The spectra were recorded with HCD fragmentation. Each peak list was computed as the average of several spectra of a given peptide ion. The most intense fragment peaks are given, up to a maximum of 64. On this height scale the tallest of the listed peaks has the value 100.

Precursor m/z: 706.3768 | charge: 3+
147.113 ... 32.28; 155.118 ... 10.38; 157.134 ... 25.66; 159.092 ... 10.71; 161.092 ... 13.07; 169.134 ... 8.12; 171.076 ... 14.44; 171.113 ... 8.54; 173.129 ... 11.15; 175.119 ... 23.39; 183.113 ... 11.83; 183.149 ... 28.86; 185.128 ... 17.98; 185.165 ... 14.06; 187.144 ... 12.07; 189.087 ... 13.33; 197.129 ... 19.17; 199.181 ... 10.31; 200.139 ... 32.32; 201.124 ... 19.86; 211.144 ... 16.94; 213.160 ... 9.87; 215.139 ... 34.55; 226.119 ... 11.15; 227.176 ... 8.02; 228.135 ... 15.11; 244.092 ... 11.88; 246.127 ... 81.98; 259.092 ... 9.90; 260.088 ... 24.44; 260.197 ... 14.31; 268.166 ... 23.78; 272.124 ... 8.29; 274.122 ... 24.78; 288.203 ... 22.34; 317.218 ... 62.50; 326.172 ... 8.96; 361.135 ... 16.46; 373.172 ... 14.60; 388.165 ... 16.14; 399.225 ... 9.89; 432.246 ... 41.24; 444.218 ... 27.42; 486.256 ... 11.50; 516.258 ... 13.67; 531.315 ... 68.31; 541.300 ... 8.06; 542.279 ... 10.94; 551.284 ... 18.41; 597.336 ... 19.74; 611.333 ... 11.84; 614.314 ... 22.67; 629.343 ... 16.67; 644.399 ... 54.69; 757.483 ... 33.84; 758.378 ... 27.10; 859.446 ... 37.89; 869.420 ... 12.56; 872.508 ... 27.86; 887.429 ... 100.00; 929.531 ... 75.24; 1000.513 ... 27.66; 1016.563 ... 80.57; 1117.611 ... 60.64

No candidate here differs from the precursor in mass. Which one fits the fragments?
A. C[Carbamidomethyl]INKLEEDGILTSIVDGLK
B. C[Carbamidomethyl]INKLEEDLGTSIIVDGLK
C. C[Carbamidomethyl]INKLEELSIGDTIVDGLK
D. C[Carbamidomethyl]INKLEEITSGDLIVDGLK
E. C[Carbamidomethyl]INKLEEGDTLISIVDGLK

D - C[Carbamidomethyl]INKLEEITSGDLIVDGLK. Counting the matched b and y ions gives 13 for A, 14 for B, 15 for C, 19 for D and 13 for E.

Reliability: 99%
Assignments: y(1) at 147.113, y(2) at 260.197, y(3) at 317.218, y(4) at 432.246, y(5) at 531.315, y(6) at 644.399, y(7) at 757.483, y(8) at 872.508, y(9) at 929.531, y(10) at 1016.563, y(11) at 1117.611, b(2) at 274.122, b(3) at 388.165, b(4) at 516.258, b(5) at 629.343, b(7) at 887.429, b(7)++ at 444.218, b(8) at 1000.513, b(9)++ at 551.284, b(5)-H2O at 611.333, b(7)-H2O at 869.420, b(9)-H2O++ at 542.279, a(2) at 246.127, a(7) at 859.446, internal TS-CO at 161.092, internal TS-H2O at 171.076, internal GL at 171.113, internal IV-CO at 185.165, internal IT-CO at 187.144, internal TS at 189.087, internal IT-H2O at 197.129, internal LI-CO at 199.181, internal IN-CO at 200.139, internal IV at 213.160, internal IT at 215.139, internal LI at 227.176, internal IN at 228.135, internal EE at 259.092, internal SGD at 260.088, internal VDG at 272.124, internal TSGD at 361.135, internal SGDL at 373.172, internal GDLI at 399.225